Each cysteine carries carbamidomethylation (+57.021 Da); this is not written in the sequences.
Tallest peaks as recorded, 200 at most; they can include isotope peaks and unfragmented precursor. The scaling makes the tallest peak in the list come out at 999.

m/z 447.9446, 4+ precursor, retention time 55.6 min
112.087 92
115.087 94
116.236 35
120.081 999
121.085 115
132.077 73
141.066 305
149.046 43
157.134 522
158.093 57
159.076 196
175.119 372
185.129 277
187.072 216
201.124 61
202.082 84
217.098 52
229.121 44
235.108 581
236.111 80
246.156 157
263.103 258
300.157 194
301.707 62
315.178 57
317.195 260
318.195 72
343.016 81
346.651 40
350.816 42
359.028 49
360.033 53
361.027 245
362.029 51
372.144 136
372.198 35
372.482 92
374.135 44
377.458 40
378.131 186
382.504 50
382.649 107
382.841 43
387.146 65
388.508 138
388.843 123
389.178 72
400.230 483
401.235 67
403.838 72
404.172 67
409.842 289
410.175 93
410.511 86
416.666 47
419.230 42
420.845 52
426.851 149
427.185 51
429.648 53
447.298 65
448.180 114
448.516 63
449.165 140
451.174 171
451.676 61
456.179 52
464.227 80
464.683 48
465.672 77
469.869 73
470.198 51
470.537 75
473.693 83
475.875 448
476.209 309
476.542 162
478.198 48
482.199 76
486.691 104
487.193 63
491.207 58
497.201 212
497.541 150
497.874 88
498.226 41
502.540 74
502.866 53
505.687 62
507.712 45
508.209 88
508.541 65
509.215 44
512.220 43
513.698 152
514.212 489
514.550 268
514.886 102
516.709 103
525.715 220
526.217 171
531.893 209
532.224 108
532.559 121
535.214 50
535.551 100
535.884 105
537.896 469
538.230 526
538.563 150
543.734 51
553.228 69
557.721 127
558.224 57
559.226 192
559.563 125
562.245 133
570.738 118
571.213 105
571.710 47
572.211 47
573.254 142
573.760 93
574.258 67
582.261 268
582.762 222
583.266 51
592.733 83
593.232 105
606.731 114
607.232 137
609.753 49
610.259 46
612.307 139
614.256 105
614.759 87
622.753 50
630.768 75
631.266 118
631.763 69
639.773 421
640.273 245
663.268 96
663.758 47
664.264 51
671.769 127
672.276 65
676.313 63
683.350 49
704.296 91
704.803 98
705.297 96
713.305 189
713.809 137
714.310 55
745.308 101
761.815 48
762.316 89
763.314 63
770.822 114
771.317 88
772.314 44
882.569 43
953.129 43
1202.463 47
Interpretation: IADFDLSNQAPDM[Oxidation]AAR + a potassium ion in place of a proton (+37.956 Da) (site open)
How sure: 90%
Also possible: none close
Observed mass: 1787.749 Da
Labelled peaks:
175.119 y1
246.156 y2
317.195 y3
464.227 y4
514.212 y9(2+)
557.721 y10(2+)
614.256 y11(2+)
671.769 y12(2+)
745.308 y13(2+)
185.129 b2
300.157 b3
562.245 b5
158.093 y1-NH3
400.230 y4-CH4SO
505.687 y9-NH3(2+)
582.261 y11-CH4SO(2+)
639.773 y12-CH4SO(2+)
663.268 y12-NH3(2+)
157.134 a2
378.131 int DFD
449.165 int ADFD
112.087 immonium R-NH3
120.081 immonium F
121.085 immonium F 13C
318.195 y3 13C
401.235 y4-CH4SO 13C
558.224 y10(2+) 13C
582.762 y11-CH4SO(2+) 13C
583.266 y11-CH4SO(2+) 13C2
614.759 y11(2+) 13C
640.273 y12-CH4SO(2+) 13C
672.276 y12(2+) 13C

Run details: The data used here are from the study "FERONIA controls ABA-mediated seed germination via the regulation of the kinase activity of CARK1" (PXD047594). Species: Arabidopsis thaliana. Digestion of the proteins employed trypsin. Fragmentation was carried out by HCD, with Q Exactive HF as the instrument.